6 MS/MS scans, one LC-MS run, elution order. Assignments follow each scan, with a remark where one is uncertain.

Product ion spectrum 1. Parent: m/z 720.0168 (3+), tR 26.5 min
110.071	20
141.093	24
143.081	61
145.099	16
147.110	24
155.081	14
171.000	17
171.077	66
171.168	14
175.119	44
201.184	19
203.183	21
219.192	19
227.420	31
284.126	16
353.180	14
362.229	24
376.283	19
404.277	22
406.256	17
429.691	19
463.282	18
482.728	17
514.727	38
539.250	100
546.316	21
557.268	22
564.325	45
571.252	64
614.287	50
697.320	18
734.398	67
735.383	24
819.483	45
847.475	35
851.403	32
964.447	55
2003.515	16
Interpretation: (itraq8)-TGTP(ox)GLP(ox)GP(ox)P(ox)GPM(ox)GPP(ox)GDR (45%); else (itraq8)-TGTP(ox)GLP(ox)GP(ox)P(ox)GP(ox)MGPP(ox)GDR (25%)
Localization is not certain.
Ions assigned, assuming the first: 143.081: int. P(ox)G-CO, 155.081: int. GP, 171.077: int. P(ox)G, 175.119: y1, 284.126: int. P(ox)GP(ox), 406.256: b1, 429.691: y8 2+, 463.282: b2, 482.728: y10-CH4SO 2+, 514.727: y10 2+, 539.250: y5-H2O, 546.316: b3-H2O, 557.268: y5, 564.325: b3, 571.252: y11 2+, 614.287: y6, 734.398: b5, 819.483: a6, 847.475: b6, 851.403: y9-CH4SO, 964.447: y10-CH4SO

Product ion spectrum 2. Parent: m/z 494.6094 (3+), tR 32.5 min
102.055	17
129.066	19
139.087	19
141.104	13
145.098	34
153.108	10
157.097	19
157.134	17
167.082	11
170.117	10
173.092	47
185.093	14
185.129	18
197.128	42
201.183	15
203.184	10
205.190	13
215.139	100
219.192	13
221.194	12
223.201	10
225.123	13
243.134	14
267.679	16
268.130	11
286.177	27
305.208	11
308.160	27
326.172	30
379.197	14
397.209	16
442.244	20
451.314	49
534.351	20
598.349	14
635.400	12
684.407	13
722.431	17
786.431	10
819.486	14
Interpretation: EITALAPSTM(ox)K(itraq8) (99%)
Modifications: oxidation on M10 and an iTRAQ 8-plex tag on K11; Monoisotopic mass: 1480.8114 Da
Ions assigned: 102.055: a1, 215.139: a2, 225.123: b2-H2O, 243.134: b2, 286.177: int. ITA, 326.172: b3-H2O, 397.209: b4-H2O, 442.244: y5 2+, 451.314: y1, 534.351: y2-CH4SO, 598.349: y2, 635.400: y3-CH4SO, 722.431: y4-CH4SO, 786.431: y4, 819.486: y5-CH4SO

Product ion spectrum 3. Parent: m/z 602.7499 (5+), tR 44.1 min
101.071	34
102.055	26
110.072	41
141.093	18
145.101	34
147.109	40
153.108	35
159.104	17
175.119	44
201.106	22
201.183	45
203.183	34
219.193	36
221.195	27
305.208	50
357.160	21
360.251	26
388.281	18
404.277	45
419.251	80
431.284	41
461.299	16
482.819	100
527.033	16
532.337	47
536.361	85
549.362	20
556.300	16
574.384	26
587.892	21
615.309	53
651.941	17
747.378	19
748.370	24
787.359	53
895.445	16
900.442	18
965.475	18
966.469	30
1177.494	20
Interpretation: (itraq8)-NLK(itraq8)PIK(itraq8)PMQFLGDEET(-h2o)VR (55%); else (itraq8)-NLK(itraq8)PIK(itraq8)PMQFLGDEE(-h2o)TVR (15%); else (itraq8)-NLK(itraq8)PIK(itraq8)PMQFLGDE(-h2o)ETVR (15%)
Localization is not certain.
Taxon: Capra hircus
Ions assigned, assuming the first: 101.071: imm(Q), 102.055: imm(E), 175.119: y1, 357.160: y6-NH3 2+, 419.251: b1, 482.819: b3 2+, 532.337: b2, 536.361: b6 3+, 587.892: b5 2+, 615.309: y5, 787.359: y7, 900.442: y8

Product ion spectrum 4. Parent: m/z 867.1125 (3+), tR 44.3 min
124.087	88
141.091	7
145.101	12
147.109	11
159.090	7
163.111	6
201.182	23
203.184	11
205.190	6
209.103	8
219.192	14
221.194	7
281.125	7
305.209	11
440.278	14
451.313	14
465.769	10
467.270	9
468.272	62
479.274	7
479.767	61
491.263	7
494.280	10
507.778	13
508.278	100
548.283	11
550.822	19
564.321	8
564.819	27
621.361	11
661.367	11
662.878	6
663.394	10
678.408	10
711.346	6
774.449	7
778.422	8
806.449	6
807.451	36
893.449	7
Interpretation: no peptide assigned

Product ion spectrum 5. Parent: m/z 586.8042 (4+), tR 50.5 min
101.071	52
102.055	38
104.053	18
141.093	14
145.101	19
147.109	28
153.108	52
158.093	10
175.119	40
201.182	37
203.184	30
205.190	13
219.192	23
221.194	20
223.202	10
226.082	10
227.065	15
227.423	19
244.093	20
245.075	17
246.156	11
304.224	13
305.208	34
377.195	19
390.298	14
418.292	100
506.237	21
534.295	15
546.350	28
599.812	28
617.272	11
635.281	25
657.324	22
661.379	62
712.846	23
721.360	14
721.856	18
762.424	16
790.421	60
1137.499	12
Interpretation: (itraq8)-LQDEIQN(deam)MK(itraq8)EEMAR (98%)
Modifications: an iTRAQ 8-plex tag on the N-terminus, deamidation on N7 and an iTRAQ 8-plex tag on K9; Monoisotopic mass: 2343.2024 Da; Taxon: Capra hircus
Ions assigned: 101.071: imm(Q), 102.055: imm(E), 104.053: imm(M), 158.093: y1-NH3, 175.119: y1, 227.065: int. DE-H2O, 244.093: int. QD, 245.075: int. DE, 246.156: y2, 377.195: y3, 390.298: a1, 418.292: b1, 506.237: y4, 534.295: y6 2+, 546.350: b2, 599.812: y7 2+, 617.272: y5-H2O, 635.281: y5, 657.324: y8 2+, 661.379: b3, 712.846: y9-NH3 2+, 721.360: y9 2+, 721.856: y9 2+ M+1, 762.424: a4, 790.421: b4

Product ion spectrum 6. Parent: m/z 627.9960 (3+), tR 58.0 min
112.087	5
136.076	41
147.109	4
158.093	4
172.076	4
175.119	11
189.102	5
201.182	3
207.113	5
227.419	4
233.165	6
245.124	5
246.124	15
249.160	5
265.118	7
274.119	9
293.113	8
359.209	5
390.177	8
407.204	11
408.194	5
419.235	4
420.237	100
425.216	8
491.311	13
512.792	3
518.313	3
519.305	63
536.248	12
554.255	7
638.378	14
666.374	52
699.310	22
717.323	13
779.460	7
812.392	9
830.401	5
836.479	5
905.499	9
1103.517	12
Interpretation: unknown

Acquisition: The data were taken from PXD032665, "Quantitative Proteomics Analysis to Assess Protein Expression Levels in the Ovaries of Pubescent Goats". The analysed material came from Capra hircus. Sample conditions: strain: Anhui white goat; material: ovary; itraq mix: prepubertal and pubertal ovaries. The digest was prepared with trypsin. Spectra from Q Exactive HF.